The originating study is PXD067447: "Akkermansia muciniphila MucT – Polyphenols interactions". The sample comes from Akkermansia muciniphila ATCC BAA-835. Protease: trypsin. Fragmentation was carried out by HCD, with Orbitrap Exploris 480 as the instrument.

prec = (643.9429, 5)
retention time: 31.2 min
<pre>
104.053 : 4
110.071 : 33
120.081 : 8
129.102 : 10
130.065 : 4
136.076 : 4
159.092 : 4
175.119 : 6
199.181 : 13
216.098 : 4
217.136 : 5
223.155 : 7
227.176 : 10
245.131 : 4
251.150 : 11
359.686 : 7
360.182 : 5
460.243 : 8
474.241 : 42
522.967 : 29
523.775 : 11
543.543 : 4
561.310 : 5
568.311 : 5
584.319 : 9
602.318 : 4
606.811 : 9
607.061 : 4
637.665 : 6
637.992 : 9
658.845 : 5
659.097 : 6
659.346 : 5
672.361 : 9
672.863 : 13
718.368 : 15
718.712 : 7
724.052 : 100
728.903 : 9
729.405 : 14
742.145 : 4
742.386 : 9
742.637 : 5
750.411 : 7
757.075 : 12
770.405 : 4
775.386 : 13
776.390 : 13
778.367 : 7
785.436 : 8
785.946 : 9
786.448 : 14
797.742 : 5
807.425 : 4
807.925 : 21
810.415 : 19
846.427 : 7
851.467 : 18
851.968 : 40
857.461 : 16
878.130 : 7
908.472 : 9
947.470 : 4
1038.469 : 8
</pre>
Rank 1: HLGYLPEHVPLYDDQRVTEYLKFRAR (prob. 90%)
Modifications: none
Chemical formula: C148H223N41O40
Bond coverage: 8 of 25
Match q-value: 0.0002
Source protein: ABC transporter related (Amuc_0003, B2UL61)
Precursor neutral mass: 3214.678 Da
Peak assignments: 110.071 [imm(H)], 120.081 [imm(F)], 136.076 [imm(Y)], 175.119 [y1], 223.155 [a2], 251.150 [b2], 474.241 [b8 2+], 522.967 [y12 3+], 523.775 [b9 2+], 561.310 [y13 3+], 584.319 [b5], 724.052 [y17 3+], 757.075 [y18 3+], 810.415 [b7], 878.130 [y21 3+], 947.470 [b8]